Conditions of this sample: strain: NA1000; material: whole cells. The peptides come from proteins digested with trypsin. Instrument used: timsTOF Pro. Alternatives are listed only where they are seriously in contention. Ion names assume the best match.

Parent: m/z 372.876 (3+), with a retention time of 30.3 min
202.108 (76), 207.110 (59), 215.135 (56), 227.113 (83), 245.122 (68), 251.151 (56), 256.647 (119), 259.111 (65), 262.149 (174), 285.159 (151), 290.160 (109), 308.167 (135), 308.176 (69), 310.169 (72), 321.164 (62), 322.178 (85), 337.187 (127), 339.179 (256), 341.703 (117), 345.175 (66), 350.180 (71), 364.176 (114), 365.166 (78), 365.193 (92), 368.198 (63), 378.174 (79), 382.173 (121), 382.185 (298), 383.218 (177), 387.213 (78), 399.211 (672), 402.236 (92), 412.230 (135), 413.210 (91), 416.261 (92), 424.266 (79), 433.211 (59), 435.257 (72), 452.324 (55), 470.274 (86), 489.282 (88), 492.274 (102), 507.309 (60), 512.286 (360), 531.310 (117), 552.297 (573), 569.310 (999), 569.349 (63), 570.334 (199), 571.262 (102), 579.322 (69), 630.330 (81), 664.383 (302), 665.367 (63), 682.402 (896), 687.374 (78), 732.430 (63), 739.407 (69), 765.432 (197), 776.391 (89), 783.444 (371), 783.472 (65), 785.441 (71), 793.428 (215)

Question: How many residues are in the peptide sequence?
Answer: Its length is 10 residues.

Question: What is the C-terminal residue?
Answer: R, that is, arginine.

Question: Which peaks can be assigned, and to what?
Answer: y2 at 262.149, y3 at 399.211, y4 at 512.286, y4²⁺ at 256.647, y5 at 569.310, y5²⁺ at 285.159, y6 at 682.402, y6²⁺ at 341.703, y7 at 783.444, y2-NH3 at 245.122, y3-NH3 at 382.185, y5-NH3 at 552.297, y6-H2O at 664.383, y6-NH3 at 665.367, y7-H2O at 765.432, y7-H2O²⁺ at 383.218, internal IH at 251.151, internal GIH at 308.167

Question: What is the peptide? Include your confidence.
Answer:
1. YGLTLGIHSR (very strong)

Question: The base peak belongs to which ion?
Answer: The peak at m/z 569.310 is y5: the last 5 residues (GIHSR), charge 1+.